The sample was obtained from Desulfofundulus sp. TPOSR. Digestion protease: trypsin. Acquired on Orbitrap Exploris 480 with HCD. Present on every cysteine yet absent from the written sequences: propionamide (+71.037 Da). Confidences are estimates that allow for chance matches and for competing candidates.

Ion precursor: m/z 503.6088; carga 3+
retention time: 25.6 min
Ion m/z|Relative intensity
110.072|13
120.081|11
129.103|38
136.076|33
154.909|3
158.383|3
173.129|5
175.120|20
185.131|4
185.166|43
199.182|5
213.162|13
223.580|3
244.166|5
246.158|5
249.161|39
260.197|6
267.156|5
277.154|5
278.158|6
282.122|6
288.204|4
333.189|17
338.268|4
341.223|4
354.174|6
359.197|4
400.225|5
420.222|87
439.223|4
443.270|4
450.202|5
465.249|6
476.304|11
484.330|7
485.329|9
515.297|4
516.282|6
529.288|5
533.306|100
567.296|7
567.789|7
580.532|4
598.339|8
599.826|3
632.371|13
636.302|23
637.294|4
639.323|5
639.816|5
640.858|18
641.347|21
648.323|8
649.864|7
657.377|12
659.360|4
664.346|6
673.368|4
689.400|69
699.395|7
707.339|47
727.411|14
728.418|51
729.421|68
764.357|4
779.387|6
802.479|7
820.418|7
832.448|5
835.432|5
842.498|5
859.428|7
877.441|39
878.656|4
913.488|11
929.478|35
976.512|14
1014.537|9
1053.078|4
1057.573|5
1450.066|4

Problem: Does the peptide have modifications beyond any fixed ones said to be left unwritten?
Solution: No, none to report.

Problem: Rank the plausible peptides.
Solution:
* KEYGSAALGVLSSAR (prob. 0.99)

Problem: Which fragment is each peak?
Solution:
imm. Y 136.076
y1 175.120
internal VL-CO 185.166
internal VL 213.162
y2 246.158
y5++ 267.156
y3 333.189
b7++ 354.174
internal LSSA 359.197
y4 420.222
b9++ 439.223
y5-H2O 515.297
y5-NH3 516.282
y5 533.306
y6 632.371
b6 636.302
y7 689.400
b7 707.339
y8 802.479
b8 820.418
b9-H2O 859.428
b9 877.441
b10 976.512

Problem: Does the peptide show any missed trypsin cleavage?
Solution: Yes: after K1 (1 in all).

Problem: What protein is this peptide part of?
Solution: Formate dehydrogenase (NADP) alpha subunit (SAMN02745219_03252, A0A1M6LVP3, Desulfofundulus thermosubterraneus), residues 309 to 323.

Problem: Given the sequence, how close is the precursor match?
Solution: The calculated m/z comes out at 503.6071, for an error of +3.4 ppm.

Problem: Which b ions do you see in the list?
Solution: b6, b7, b8, b9 and b10.